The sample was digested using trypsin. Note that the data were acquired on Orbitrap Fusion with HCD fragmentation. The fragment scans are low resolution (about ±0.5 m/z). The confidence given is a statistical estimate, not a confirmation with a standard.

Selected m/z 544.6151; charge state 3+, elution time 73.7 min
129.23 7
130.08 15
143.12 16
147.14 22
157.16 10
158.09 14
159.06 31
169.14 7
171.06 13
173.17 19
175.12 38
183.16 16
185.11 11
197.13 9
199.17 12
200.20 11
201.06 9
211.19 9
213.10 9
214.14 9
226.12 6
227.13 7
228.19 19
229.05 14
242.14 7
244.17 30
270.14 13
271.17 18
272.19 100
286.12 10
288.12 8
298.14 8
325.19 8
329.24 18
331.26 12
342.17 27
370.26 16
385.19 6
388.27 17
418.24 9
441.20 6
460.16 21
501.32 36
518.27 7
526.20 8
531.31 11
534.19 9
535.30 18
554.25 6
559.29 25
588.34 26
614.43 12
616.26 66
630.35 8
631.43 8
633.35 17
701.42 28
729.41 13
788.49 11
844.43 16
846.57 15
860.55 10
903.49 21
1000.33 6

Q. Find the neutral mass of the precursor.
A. 1630.823 Da, i.e. (m/z − 1.00728) × 3.

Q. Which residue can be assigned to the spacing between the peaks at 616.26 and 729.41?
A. The peaks are 113.15 apart, matching leucine or isoleucine (L/I) with residue mass 113.08.

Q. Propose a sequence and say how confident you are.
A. RGDMVGLDSSIIGSPK, 99%

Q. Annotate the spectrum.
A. 130.08 y1-NH3+ | 147.14 y1+ | 197.13 b2-NH3+ | 214.14 b2+ | 226.12 y2-H2O+ | 227.13 y2-NH3+ | 244.17 y2+ | 329.24 b3+ | 331.26 y3+ | 370.26 y4-H2O+ | 388.27 y4+ | 460.16 b4+ | 501.32 y5+ | 531.31 a5+ | 559.29 b5+ | 588.34 a6+ | 614.43 y6+ | 616.26 b6+ | 701.42 y7+ | 729.41 b7+ | 788.49 y8+ | 844.43 b8+ | 903.49 y9+